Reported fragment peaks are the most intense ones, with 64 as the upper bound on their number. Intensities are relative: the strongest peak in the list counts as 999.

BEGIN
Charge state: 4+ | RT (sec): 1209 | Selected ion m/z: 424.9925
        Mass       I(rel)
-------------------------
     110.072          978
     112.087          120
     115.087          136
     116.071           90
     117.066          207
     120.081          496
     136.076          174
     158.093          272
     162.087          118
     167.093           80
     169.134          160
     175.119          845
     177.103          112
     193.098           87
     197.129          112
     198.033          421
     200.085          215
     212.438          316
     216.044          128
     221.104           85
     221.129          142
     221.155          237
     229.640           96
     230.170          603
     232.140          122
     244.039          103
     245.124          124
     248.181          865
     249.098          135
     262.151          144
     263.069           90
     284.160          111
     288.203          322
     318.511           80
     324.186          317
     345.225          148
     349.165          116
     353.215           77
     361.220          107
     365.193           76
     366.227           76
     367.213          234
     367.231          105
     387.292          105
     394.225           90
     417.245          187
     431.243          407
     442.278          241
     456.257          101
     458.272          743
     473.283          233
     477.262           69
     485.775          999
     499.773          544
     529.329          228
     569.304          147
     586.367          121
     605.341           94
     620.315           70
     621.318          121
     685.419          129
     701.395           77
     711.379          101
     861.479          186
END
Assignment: [+229.1629]-ARFEQHLQPVSR
Probability: 99%
Mods: a TMT 6/10/11-plex tag on the N-terminus | Chemical formula: C72[13C]4H122N23[15N]O20 | Monoisotopic mass: 1695.9372 Da | Error: +2.2 ppm | Intensity explained: 45% | Precursor neutral mass: 1695.941 Da
Fragment ions: 110.07 H immonium | 112.09 R-NH3 immonium | 120.08 F immonium | 158.09 y1-NH3+ | 175.12 y1+ | 221.13 y4-NH3++ | 229.64 y4++ | 230.17 cleaved tag | 245.12 y2-NH3+ | 262.15 y2+ | 284.16 int(PVS) | 361.22 y3+ | 365.19 y9+++ | 367.21 b4++ | 431.24 b5++ | 458.27 y4+ | 499.77 b6++ | 569.30 y5-NH3+ | 586.37 b3-H2O+ | 861.48 b5+

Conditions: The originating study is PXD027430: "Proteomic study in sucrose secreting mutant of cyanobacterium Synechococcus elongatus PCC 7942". This sample is of Synechococcus elongatus PCC 7942 = FACHB-805 origin. Proteomic analysis of a Synechococcus elongatus PCC 7942 strain engineered for inducible sucrose secretion, to see how sucrose export changes the proteome. Samples were TMT-labelled and pooled, so the single run holds several conditions mixed together. Experimental condition: strain: PCC 7942. Cleaved with trypsin. Tandem mass spectra were obtained on Q Exactive HF.